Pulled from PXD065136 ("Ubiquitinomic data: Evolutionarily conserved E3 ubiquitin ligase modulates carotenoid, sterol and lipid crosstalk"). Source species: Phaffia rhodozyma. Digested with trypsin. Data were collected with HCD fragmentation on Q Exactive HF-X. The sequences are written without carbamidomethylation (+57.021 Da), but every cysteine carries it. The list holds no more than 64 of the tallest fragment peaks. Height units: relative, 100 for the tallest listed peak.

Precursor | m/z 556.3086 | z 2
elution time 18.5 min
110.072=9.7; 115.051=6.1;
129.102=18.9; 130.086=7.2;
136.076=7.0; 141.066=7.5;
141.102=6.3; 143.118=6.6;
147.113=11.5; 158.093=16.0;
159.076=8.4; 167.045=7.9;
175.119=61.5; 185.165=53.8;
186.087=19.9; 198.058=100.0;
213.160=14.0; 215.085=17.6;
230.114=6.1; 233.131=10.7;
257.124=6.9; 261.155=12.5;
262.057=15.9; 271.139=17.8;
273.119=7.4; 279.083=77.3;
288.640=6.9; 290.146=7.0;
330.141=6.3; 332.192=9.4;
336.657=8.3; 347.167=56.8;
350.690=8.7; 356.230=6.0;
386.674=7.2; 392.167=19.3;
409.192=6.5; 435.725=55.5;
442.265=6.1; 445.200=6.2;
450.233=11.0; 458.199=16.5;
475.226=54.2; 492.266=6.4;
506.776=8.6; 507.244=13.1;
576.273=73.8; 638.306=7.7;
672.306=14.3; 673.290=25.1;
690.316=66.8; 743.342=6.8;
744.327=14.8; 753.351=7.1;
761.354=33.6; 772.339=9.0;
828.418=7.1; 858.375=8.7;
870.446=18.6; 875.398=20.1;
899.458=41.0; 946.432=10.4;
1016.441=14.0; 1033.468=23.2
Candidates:
1) VIADSHASLAK | 0.90
PTMs: none
Precursor error: -0.6 ppm
Backbone bonds with an ion: 4 of 10
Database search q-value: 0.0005
From protein: Cytoplasm protein (A0A0F7SJK3)
Observed mass: 1110.603 Da
Order not fixed by the main ion series: D4-A10
Fragment matches: 147.113 y1+, 828.418 y8+, 899.458 y9+, 450.233 y9++, 506.776 y10++, 213.160 b2+, 129.102 y1-H2O+, 130.086 y1-NH3+, 185.165 a2+, 110.072 immonium H